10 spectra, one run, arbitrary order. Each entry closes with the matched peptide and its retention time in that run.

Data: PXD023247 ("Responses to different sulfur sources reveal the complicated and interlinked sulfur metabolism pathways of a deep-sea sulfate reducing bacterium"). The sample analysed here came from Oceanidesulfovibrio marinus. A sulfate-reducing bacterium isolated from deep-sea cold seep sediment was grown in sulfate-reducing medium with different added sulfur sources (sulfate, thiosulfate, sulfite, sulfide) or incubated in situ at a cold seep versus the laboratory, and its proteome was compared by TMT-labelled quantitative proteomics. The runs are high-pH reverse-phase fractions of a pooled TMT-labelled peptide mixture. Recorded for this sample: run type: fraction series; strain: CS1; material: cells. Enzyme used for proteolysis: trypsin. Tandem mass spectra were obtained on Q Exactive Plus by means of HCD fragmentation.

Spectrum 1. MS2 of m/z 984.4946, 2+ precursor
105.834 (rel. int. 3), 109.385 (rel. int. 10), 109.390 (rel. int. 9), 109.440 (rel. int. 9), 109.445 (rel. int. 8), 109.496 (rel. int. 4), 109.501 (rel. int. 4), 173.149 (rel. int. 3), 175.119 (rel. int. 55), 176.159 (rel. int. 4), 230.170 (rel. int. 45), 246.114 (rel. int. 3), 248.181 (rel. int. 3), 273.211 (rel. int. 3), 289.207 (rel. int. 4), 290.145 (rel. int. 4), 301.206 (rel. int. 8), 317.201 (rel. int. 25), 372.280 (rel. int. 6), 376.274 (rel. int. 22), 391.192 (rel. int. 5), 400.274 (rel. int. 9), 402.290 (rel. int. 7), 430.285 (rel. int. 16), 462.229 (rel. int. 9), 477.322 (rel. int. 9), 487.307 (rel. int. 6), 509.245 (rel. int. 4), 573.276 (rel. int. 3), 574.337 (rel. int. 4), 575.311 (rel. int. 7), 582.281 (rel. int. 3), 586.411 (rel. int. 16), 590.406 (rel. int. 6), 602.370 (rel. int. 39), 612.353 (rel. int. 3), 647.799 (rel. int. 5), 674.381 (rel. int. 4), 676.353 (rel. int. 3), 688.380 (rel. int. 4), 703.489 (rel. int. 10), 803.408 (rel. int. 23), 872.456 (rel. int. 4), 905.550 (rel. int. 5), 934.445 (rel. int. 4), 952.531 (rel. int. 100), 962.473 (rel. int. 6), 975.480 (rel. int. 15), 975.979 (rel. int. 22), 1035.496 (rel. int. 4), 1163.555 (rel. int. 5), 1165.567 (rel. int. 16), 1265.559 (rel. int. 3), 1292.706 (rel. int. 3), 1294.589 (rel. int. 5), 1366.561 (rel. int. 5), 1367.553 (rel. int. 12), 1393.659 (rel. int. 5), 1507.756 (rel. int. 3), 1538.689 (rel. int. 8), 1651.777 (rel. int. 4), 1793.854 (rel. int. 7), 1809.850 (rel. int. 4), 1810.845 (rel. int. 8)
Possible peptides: {"(tmt)-SIGSNDMTQMVLATDR": 0.99}
Assignments: 175.119 -> y1+, 230.170 -> tag ion, 289.207 -> a1+, 290.145 -> y2+, 317.201 -> b1+, 391.192 -> y3+, 402.290 -> a2+, 430.285 -> b2+, 462.229 -> y4+, 487.307 -> b3+, 574.337 -> b4+, 575.311 -> y5+, 674.381 -> y6+, 688.380 -> b5+, 803.408 -> b6+, 934.445 -> b7+, 975.480 -> prec-H2O++, 975.979 -> prec-NH3++, 1035.496 -> b8+, 1163.555 -> b9+, 1165.567 -> y10+, 1294.589 -> b10+, 1393.659 -> b11+, 1538.689 -> y14+, 1651.777 -> y15+, 1793.854 -> b15+
tR = 39.4 min

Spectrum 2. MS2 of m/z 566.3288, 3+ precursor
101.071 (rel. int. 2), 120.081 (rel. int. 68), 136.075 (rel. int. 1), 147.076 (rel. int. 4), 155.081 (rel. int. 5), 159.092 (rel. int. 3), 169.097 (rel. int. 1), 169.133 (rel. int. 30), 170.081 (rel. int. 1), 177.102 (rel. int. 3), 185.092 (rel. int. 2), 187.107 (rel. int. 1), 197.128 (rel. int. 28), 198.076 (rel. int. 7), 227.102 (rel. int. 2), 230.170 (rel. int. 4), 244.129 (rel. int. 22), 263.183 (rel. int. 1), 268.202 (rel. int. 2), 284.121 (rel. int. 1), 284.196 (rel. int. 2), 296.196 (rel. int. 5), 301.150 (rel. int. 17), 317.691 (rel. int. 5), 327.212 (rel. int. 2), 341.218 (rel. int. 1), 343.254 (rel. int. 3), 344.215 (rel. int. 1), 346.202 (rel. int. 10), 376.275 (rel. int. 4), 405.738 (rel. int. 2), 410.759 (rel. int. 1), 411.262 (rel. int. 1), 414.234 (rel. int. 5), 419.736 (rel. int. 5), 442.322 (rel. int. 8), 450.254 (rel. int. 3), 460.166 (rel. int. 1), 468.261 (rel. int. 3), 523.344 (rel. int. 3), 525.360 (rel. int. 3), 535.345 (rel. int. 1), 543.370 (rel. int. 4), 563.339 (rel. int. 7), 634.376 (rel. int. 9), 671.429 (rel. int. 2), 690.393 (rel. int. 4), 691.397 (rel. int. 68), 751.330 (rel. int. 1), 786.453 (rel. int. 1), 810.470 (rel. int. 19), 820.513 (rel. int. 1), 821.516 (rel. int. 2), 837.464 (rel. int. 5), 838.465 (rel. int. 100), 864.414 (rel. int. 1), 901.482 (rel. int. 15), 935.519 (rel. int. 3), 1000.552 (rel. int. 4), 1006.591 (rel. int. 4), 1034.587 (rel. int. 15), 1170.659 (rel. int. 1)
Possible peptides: {"(tmt)-LVTQDDVLGIIGPQ": 0.99}
Assignments: 101.071 -> imm Q, 147.076 -> y1+, 227.102 -> y2-NH3+, 230.170 -> tag ion, 244.129 -> y2+, 284.121 -> y3-NH3+, 301.150 -> y3+, 343.254 -> b1+, 414.234 -> y4+, 442.322 -> b2+, 525.360 -> b3-H2O+, 543.370 -> b3+, 671.429 -> b4+, 786.453 -> b5+, 901.482 -> b6+, 1000.552 -> b7+, 1170.659 -> b9+
tR = 55.8 min

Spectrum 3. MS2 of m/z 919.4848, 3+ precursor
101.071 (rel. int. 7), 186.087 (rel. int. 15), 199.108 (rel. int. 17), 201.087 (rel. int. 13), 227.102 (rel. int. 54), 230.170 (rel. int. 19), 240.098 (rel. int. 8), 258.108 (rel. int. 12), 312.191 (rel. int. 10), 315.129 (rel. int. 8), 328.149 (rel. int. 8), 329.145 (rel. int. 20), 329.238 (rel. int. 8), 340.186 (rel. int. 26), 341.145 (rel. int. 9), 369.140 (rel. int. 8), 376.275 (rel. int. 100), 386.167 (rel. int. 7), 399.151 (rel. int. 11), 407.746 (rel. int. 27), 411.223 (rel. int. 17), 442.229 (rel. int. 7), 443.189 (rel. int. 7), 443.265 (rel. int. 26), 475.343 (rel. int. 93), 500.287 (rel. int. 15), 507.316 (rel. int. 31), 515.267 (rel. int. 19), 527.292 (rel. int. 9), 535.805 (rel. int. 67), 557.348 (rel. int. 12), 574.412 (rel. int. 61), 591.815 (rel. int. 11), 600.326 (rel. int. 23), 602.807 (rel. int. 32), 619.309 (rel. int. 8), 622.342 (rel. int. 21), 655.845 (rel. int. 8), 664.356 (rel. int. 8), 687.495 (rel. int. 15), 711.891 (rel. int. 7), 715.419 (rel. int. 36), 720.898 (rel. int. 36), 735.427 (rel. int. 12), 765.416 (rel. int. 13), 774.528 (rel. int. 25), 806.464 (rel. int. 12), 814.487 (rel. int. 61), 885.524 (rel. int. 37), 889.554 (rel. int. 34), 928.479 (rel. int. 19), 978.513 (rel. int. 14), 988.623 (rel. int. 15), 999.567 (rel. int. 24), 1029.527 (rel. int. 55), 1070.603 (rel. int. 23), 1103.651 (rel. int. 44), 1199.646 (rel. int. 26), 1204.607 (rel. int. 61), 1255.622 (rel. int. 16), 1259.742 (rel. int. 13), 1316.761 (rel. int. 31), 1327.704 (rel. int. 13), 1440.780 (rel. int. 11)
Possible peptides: {"(tmt)-FQM(ox)IYTPEIALPEGDALDMK(tmt)": 0.99}
Assignments: 101.071 -> imm Q, 230.170 -> tag ion, 328.149 -> internal TPE, 340.186 -> internal PEI, 376.275 -> y1+, 399.151 -> internal PEGD, 411.223 -> internal PEIA, 507.316 -> y2+, 602.807 -> y9++, 622.342 -> y3+, 735.427 -> y4+, 765.416 -> b4+, 806.464 -> y5+, 928.479 -> b5+, 978.513 -> y7+, 1029.527 -> b6+, 1204.607 -> y9+, 1255.622 -> b8+
tR = 55.9 min

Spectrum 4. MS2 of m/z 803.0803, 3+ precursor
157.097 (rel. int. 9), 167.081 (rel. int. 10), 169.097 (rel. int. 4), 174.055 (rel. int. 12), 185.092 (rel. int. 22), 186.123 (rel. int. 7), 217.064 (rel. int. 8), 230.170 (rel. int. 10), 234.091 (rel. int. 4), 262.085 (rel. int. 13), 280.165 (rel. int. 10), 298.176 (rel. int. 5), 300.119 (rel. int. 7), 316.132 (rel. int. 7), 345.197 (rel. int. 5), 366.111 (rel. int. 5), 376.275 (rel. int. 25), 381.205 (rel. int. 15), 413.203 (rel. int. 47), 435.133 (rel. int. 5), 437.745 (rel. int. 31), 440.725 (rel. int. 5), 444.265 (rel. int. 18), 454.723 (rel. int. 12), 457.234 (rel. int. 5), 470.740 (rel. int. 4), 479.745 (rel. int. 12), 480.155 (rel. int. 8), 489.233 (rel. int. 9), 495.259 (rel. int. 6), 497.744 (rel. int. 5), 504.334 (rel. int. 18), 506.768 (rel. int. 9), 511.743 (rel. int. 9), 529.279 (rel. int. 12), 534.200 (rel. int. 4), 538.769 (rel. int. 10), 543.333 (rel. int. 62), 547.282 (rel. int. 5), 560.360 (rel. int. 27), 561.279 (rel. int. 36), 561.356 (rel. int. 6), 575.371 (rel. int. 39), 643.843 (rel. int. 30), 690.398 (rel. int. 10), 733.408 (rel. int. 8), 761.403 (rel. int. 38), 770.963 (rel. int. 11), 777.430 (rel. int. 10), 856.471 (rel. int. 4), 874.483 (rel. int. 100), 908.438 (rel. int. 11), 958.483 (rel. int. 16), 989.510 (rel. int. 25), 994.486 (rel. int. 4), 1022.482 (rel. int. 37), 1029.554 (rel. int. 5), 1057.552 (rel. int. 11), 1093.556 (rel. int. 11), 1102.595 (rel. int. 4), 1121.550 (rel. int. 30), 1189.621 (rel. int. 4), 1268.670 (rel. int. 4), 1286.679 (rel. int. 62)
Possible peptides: {"(tmt)-DVVW(diox)M(ox)NVPSIDPSDAQK(tmt)": 0.90}
Assignments: 157.097 -> internal PS-CO, 167.081 -> internal PS-H2O, 185.092 -> internal PS, 230.170 -> tag ion, 234.091 -> internal M(ox)N-CO, 262.085 -> internal M(ox)N, 280.165 -> internal PSI-H2O, 298.176 -> internal PSI, 300.119 -> internal DPS, 345.197 -> b1+, 366.111 -> internal W(diox)M(ox), 376.275 -> y1+, 413.203 -> internal PSID, 437.745 -> y6++, 444.265 -> b2+, 480.155 -> internal W(diox)M(ox)N, 495.259 -> y7++, 504.334 -> y2+, 543.333 -> b3+, 575.371 -> y3+, 643.843 -> y10++, 690.398 -> y4+, 733.408 -> a4+, 761.403 -> b4+, 777.430 -> y5+, 856.471 -> y6-H2O+, 874.483 -> y6+, 908.438 -> b5+, 958.483 -> b6-CH4SO+, 989.510 -> y7+, 994.486 -> a6+, 1022.482 -> b6+, 1057.552 -> b7-CH4SO+, 1093.556 -> a7+, 1102.595 -> y8+, 1121.550 -> b7+, 1189.621 -> y9+, 1268.670 -> y10-H2O+, 1286.679 -> y10+
tR = 41.8 min

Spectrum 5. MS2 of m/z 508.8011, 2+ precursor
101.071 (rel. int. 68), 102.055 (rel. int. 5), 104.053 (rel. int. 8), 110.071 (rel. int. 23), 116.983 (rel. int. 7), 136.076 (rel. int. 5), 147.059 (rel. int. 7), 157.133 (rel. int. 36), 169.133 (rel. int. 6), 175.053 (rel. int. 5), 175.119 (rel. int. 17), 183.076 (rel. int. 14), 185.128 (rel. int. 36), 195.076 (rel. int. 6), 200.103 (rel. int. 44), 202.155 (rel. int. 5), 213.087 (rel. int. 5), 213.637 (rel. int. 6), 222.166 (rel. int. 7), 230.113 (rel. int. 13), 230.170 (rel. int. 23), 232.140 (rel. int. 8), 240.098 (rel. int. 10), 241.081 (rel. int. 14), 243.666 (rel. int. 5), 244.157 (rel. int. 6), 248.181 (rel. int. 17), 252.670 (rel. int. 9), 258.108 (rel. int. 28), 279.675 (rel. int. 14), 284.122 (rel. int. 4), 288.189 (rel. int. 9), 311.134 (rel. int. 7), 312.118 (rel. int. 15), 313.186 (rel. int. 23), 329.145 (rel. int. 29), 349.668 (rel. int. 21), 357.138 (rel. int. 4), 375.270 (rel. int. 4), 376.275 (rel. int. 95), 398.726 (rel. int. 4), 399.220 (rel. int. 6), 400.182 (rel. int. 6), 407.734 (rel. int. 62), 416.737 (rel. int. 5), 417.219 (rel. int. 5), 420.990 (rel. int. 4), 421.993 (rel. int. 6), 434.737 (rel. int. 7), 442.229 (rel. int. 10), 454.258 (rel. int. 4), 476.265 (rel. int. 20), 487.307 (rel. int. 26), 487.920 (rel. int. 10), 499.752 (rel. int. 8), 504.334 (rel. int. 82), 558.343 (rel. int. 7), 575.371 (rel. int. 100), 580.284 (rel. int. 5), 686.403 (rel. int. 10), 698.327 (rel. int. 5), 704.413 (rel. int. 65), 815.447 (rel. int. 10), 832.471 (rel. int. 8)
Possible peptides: {"LAQEAQK(tmt)": 0.95}
Assignments: 101.071 -> imm Q, 102.055 -> imm E, 157.133 -> a2+, 185.128 -> b2+, 200.103 -> internal AQ, 230.113 -> internal QE-CO, 230.170 -> tag ion, 240.098 -> internal QE-H2O, 258.108 -> internal QE, 311.134 -> internal AQE-H2O, 313.186 -> b3+, 329.145 -> internal AQE, 376.275 -> y1+, 400.182 -> internal AQEA, 407.734 -> y5-H2O++, 416.737 -> y5++, 442.229 -> b4+, 487.307 -> y2-NH3+, 504.334 -> y2+, 558.343 -> y3-NH3+, 575.371 -> y3+, 686.403 -> y4-H2O+, 704.413 -> y4+, 815.447 -> y5-NH3+, 832.471 -> y5+
tR = 7.9 min

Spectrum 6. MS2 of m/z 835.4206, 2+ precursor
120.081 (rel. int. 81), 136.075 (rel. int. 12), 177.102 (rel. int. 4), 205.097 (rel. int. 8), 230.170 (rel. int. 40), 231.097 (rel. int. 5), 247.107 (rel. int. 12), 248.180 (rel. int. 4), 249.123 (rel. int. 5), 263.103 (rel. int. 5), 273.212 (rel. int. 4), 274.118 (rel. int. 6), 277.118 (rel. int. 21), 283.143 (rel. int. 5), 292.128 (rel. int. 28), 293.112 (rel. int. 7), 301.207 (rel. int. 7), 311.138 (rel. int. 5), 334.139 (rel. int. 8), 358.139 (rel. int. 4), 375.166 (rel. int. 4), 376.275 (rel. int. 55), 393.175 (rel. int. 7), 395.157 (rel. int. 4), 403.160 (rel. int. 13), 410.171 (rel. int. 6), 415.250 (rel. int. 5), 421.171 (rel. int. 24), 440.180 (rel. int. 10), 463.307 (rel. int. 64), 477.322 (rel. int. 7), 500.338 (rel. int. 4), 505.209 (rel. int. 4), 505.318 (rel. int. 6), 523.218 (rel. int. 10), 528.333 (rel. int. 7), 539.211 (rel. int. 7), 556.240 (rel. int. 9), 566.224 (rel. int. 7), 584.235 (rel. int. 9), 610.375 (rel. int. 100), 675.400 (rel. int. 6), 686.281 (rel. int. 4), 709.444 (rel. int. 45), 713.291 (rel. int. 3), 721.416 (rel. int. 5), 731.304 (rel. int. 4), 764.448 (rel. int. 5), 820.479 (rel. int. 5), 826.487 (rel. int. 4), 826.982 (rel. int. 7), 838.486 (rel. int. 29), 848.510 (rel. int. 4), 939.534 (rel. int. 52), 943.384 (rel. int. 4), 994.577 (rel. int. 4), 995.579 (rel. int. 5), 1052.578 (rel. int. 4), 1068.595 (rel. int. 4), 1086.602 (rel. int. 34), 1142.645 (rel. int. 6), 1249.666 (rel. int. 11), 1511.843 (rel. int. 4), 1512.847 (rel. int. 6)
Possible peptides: {"SGFEYFTEVFSK(tmt)": 0.99}
Assignments: 120.081 -> imm F, 136.075 -> imm Y, 177.102 -> internal GF-CO, 205.097 -> internal GF, 230.170 -> tag ion, 231.097 -> internal TE, 249.123 -> internal FT, 274.118 -> b3-H2O+, 277.118 -> internal FE, 283.143 -> internal YF-CO, 292.128 -> b3+, 293.112 -> internal EY, 311.138 -> internal YF, 334.139 -> internal GFE, 376.275 -> y1+, 393.175 -> a4+, 403.160 -> b4-H2O+, 421.171 -> b4+, 440.180 -> internal FEY, 463.307 -> y2+, 556.240 -> a5+, 566.224 -> b5-H2O+, 584.235 -> b5+, 610.375 -> y3+, 709.444 -> y4+, 713.291 -> b6-H2O+, 731.304 -> b6+, 820.479 -> y5-H2O+, 838.486 -> y5+, 939.534 -> y6+, 943.384 -> b8-H2O+, 1068.595 -> y7-H2O+, 1086.602 -> y7+, 1249.666 -> y8+
tR = 51.4 min

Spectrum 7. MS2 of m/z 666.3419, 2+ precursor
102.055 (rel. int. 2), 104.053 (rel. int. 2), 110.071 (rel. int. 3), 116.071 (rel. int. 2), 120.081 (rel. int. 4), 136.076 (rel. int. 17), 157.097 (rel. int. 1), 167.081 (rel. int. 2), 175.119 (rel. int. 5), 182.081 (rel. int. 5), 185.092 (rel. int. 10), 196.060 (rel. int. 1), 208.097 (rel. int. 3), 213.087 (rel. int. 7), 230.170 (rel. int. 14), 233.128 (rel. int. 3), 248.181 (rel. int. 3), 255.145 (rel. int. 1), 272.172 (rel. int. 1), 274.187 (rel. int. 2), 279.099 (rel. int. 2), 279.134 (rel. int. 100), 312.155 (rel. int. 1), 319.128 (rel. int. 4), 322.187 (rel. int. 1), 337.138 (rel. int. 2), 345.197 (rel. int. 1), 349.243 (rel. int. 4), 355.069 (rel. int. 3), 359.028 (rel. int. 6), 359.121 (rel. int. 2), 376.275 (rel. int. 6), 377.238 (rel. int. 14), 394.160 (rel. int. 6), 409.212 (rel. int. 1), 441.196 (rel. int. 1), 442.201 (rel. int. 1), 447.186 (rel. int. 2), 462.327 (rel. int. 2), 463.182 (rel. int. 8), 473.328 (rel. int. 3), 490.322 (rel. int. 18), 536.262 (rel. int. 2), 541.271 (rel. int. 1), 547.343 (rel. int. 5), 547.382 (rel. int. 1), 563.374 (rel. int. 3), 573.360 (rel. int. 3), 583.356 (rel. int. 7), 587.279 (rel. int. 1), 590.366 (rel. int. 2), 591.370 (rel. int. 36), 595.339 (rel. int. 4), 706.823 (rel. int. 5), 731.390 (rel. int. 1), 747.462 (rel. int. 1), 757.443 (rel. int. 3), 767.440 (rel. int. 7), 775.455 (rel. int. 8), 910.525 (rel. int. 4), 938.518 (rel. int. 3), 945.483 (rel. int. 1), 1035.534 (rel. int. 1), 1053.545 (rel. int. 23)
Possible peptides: {"(tmt)-FLTPSYDPY": 0.99}
Assignments: 120.081 -> imm F, 136.076 -> imm Y, 157.097 -> internal PS-CO, 167.081 -> internal PS-H2O, 182.081 -> y1+, 185.092 -> internal PS, 213.087 -> internal DP, 230.170 -> tag ion, 279.099 -> internal YD, 279.134 -> y2+, 349.243 -> a1+, 377.238 -> b1+, 394.160 -> y3+, 462.327 -> a2+, 463.182 -> internal PSYD, 490.322 -> b2+, 563.374 -> a3+, 573.360 -> b3-H2O+, 591.370 -> b3+, 747.462 -> a5+, 757.443 -> b5-H2O+, 775.455 -> b5+, 910.525 -> a6+, 938.518 -> b6+, 1035.534 -> b7-H2O+, 1053.545 -> b7+
tR = 48.6 min

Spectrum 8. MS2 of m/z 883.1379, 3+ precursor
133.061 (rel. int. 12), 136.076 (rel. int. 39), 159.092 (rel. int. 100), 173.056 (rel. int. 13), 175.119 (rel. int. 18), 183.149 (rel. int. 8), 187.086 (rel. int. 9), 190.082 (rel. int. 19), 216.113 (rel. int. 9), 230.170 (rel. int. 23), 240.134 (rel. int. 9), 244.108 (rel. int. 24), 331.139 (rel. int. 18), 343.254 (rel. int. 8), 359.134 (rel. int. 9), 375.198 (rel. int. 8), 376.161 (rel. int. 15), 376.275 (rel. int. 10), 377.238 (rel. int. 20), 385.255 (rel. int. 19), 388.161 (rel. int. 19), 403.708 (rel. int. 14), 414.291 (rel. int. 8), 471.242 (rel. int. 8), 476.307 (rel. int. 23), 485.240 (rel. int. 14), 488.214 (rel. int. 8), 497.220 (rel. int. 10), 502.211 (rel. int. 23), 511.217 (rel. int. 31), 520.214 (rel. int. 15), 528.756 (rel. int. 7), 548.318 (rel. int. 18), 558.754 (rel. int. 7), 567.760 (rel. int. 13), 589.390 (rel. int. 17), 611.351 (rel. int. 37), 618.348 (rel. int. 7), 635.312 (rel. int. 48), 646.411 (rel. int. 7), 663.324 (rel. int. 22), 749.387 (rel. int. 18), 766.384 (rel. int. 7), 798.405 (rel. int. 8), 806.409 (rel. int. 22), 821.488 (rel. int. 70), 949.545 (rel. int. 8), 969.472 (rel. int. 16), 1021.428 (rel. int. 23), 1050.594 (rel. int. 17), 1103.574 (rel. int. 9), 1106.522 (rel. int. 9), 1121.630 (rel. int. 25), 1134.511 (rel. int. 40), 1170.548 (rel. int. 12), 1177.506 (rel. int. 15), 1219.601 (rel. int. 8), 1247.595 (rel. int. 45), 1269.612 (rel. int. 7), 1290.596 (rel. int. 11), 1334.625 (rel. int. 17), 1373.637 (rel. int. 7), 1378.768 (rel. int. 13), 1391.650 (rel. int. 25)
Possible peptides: {"(tmt)-M(ox)AGLMGYSNVGTVATQPIPEPIR": 0.85}
Assignments: 136.076 -> imm Y, 175.119 -> y1+, 230.170 -> tag ion, 385.255 -> y3+, 611.351 -> y5+, 618.348 -> b4+, 749.387 -> b5+, 806.409 -> b6+, 821.488 -> y7+, 949.545 -> y8+, 969.472 -> b7+, 1050.594 -> y9+, 1121.630 -> y10+, 1170.548 -> b9+, 1269.612 -> b10+, 1378.768 -> y13+
tR = 45.8 min

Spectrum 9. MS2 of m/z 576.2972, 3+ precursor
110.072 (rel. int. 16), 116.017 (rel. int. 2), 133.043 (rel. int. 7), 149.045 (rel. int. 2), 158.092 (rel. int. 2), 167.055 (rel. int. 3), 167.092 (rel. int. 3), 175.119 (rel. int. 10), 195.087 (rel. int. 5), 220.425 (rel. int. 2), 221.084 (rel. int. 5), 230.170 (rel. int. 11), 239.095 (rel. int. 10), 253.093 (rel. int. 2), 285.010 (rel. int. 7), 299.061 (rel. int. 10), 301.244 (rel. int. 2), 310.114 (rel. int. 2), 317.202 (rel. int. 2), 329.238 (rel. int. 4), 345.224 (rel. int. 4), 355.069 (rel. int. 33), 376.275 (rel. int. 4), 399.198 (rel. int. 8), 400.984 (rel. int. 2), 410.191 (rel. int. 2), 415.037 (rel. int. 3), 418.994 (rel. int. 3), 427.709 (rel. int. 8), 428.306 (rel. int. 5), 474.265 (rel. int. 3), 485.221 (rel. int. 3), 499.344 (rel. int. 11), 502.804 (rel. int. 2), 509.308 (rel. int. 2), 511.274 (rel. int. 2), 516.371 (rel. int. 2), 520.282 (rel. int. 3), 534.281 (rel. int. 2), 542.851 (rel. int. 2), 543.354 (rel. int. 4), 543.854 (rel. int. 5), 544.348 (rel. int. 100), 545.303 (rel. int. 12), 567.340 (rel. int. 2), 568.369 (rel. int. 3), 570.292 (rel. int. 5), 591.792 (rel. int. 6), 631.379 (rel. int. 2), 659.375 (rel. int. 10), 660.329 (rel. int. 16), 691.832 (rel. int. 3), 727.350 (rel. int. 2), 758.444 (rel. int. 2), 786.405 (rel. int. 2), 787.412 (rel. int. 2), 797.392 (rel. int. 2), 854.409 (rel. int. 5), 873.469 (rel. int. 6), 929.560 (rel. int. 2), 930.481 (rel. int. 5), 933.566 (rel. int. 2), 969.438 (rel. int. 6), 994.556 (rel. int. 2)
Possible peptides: {"(tmt)-VVAC(cam)VDGHDAEAVR": 0.99}
Assignments: 110.072 -> imm H, 133.043 -> imm C(cam), 158.092 -> y1-NH3+, 175.119 -> y1+, 230.170 -> tag ion, 301.244 -> a1+, 310.114 -> internal DGH, 329.238 -> b1+, 345.224 -> y3+, 399.198 -> y7++, 427.709 -> y8++, 428.306 -> b2+, 474.265 -> y4+, 485.221 -> y9++, 499.344 -> b3+, 534.281 -> b8++, 545.303 -> y5+, 570.292 -> prec-H2O+++, 591.792 -> b9++, 631.379 -> a4+, 659.375 -> b4+, 660.329 -> y6+, 691.832 -> b11++, 727.350 -> b12++, 758.444 -> b5+, 797.392 -> y7+, 854.409 -> y8+, 873.469 -> b6+, 969.438 -> y9+
tR = 20.6 min

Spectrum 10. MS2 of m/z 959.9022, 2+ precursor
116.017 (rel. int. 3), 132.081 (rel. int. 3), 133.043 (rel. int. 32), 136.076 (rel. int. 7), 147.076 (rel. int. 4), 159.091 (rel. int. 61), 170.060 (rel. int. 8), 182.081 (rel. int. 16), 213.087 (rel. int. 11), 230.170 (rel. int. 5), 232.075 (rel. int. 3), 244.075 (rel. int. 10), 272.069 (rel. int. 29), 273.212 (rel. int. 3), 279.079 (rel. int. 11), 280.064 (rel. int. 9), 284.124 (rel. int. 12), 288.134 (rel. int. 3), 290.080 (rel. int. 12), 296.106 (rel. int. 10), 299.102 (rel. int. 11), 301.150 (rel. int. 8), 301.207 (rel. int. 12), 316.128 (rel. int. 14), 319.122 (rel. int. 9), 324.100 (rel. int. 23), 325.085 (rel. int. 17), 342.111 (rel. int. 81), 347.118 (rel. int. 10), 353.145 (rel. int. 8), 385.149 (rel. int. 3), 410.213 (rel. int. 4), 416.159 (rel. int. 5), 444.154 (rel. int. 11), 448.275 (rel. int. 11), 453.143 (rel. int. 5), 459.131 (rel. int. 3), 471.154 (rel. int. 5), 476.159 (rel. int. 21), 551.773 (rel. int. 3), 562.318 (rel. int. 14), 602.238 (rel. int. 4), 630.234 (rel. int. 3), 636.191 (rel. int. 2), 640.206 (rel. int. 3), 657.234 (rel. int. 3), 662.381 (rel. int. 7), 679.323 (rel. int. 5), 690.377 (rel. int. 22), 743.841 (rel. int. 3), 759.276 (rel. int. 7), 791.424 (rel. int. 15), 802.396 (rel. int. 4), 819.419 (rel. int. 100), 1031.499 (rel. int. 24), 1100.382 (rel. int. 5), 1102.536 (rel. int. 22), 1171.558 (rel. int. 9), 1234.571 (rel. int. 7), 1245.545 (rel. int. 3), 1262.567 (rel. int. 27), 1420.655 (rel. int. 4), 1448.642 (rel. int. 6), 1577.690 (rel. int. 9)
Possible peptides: {"(tmt)-AFNQEPDAC(cam)WEC(cam)Y": 0.99}
Assignments: 133.043 -> imm C(cam), 136.076 -> imm Y, 159.091 -> imm W, 182.081 -> y1+, 213.087 -> internal PD, 230.170 -> tag ion, 232.075 -> internal AC(cam), 272.069 -> internal EC(cam)-H2O, 273.212 -> a1+, 284.124 -> internal PDA, 288.134 -> internal WE-CO, 290.080 -> internal EC(cam), 301.207 -> b1+, 316.128 -> internal WE, 319.122 -> internal C(cam)W-CO, 324.100 -> y2-H2O+, 342.111 -> y2+, 347.118 -> internal C(cam)W, 444.154 -> internal PDAC(cam), 448.275 -> b2+, 453.143 -> y3-H2O+, 471.154 -> y3+, 476.159 -> internal C(cam)WE, 562.318 -> b3+, 630.234 -> internal PDAC(cam)W, 636.191 -> internal C(cam)WEC(cam), 657.234 -> y4+, 662.381 -> a4+, 690.377 -> b4+, 759.276 -> internal PDAC(cam)WE, 791.424 -> a5+, 802.396 -> b5-NH3+, 819.419 -> b5+, 1031.499 -> b7+, 1100.382 -> y8+, 1102.536 -> b8+, 1234.571 -> a9+, 1245.545 -> b9-NH3+, 1262.567 -> b9+, 1420.655 -> a10+, 1448.642 -> b10+, 1577.690 -> b11+
tR = 40.5 min